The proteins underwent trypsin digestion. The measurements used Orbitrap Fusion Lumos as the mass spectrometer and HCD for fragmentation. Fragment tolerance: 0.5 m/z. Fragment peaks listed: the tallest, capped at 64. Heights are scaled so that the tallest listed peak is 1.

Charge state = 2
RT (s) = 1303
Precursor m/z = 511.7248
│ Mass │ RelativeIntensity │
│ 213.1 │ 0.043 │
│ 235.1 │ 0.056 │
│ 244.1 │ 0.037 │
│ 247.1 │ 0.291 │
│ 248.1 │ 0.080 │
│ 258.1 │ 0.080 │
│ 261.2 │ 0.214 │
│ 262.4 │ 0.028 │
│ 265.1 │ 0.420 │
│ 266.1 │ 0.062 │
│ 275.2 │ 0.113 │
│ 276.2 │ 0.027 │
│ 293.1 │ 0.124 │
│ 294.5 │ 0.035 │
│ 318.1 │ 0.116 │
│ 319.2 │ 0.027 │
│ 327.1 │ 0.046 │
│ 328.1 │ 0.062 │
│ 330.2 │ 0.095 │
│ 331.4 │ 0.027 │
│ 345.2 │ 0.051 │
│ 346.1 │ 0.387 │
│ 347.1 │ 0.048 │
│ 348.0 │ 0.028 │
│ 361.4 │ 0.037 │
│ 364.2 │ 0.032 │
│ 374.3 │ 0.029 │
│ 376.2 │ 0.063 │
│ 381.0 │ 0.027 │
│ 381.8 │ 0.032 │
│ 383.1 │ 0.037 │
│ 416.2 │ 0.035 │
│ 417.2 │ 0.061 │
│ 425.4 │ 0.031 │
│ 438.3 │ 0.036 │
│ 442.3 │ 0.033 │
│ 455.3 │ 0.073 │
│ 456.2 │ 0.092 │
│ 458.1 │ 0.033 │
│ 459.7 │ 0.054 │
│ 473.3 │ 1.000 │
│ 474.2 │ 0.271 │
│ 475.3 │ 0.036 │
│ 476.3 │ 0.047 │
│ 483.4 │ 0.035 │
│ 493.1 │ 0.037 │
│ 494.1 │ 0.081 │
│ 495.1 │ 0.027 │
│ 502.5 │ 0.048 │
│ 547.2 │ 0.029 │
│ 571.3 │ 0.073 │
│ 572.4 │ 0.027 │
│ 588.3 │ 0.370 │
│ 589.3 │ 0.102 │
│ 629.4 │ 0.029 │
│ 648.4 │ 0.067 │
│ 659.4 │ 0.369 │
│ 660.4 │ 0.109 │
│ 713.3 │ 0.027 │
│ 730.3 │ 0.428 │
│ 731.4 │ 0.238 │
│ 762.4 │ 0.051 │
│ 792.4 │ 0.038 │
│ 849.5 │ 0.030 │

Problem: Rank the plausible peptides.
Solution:
1. EYAADPDNK, secure

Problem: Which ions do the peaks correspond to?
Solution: 261.2 (y2), 376.2 (y3), 473.3 (y4), 588.3 (y5), 659.4 (y6), 330.2 (y6 2+), 730.3 (y7), 293.1 (b2), 364.2 (b3), 762.4 (b7), 244.1 (y2-NH3), 456.2 (y4-NH3), 571.3 (y5-NH3), 713.3 (y7-NH3), 275.2 (b2-H2O), 346.1 (b3-H2O), 417.2 (b4-H2O), 265.1 (a2), 474.2 (y4 isotope), 572.4 (y5-NH3 isotope), 589.3 (y5 isotope), 660.4 (y6 isotope), 731.4 (y7 isotope)

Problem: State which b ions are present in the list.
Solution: b2, b3 and b7.

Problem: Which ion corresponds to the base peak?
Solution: Peak at m/z 473.3, assigned y4: the last 4 residues (PDNK), charge 1+.

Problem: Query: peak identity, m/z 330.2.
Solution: m/z 330.2 = y6 2+; the last 6 residues (ADPDNK), charge 2+.

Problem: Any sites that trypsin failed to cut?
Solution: Zero.